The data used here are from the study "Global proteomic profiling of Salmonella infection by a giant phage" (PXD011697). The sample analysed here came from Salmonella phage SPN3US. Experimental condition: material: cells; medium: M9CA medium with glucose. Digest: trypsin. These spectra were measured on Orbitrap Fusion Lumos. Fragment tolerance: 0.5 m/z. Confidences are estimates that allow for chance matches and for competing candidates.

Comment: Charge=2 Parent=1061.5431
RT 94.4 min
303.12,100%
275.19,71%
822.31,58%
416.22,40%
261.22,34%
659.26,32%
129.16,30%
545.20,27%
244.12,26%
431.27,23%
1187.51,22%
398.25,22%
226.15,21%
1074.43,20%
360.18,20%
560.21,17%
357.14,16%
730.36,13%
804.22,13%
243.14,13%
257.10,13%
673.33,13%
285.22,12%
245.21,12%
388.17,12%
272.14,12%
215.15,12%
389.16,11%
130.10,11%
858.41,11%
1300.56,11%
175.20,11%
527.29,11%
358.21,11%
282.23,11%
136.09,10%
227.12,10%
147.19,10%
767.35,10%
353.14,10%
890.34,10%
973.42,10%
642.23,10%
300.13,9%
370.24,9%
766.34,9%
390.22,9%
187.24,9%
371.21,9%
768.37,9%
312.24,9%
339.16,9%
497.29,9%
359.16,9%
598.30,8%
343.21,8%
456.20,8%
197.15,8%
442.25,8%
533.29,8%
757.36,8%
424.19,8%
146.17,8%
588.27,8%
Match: [+26.0157]-EFLENYLLTDQGLEAVNK (confidence 90%)
PTMs: an acetaldehyde adduct on the N-terminus | Calculated monoisotopic mass: 2121.0630 Da | Precursor error: +4.1 ppm | Share of listed intensity explained: 62% | Backbone bonds with an ion: 16 of 17 | Measured neutral mass: 2121.072 Da
Fragment matches: y1 +K at 147.19; y2 +N at 261.22; y3 +V at 360.18; y4 +A at 431.27; y5 +E at 560.21; y6 +L at 673.33; y7 +G at 730.36; y8 +Q at 858.41; y9 +D at 973.42; y10 +T at 1074.43; y11 +L at 1187.51; y12 +L at 1300.56; b2 +[+26.0157]-EF at 303.12; b3 +L at 416.22; b4 +E at 545.20; b5 +N at 659.26; b6 +Y at 822.31; y2-H2O at 243.14; y2-NH3 at 244.12; b3-H2O at 398.25; b4-H2O at 527.29; b5-NH3 at 642.23; b6-H2O at 804.22; a2 at 275.19; a3 at 388.17; immonium Y at 136.09